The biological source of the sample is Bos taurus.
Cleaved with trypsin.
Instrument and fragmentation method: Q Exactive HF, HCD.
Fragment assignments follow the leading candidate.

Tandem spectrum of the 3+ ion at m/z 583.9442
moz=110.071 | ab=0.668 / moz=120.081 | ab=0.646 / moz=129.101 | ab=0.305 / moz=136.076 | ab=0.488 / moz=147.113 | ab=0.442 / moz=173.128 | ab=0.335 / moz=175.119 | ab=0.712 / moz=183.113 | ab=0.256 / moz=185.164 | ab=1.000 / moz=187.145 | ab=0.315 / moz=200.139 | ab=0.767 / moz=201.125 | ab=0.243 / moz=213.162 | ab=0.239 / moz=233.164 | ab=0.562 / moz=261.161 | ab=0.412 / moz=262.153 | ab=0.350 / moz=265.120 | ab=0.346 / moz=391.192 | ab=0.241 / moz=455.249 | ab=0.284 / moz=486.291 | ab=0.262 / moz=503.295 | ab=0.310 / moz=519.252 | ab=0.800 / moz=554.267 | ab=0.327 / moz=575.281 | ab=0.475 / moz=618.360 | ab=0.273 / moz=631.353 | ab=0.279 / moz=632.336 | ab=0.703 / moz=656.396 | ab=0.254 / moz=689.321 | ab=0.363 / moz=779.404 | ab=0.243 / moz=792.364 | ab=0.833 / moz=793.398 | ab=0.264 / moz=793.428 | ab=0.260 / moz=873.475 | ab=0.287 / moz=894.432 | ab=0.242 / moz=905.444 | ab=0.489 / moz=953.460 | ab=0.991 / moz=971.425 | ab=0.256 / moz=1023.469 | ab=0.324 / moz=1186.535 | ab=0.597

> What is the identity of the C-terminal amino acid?
R = arginine.

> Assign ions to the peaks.
110.07,immonium H
120.08,immonium F
136.08,immonium Y
175.12,y1
200.14,a2
233.16,internal FL-CO
261.16,internal FL
262.15,y2
391.19,y3
519.25,y4
632.34,y5
779.40,y6
894.43,y7
971.43,b8
1023.47,y8
1186.54,y9

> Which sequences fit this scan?
  NLQAHYEDFLQESR: 99%

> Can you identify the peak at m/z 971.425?
mz=971.425; ion=b8; description=the first 8 residues (NLQAHYED), charge 1+

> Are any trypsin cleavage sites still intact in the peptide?
Zero missed sites.

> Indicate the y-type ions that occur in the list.
y1, y2, y3, y4, y5, y6, y7, y8 and y9.

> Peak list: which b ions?
b8.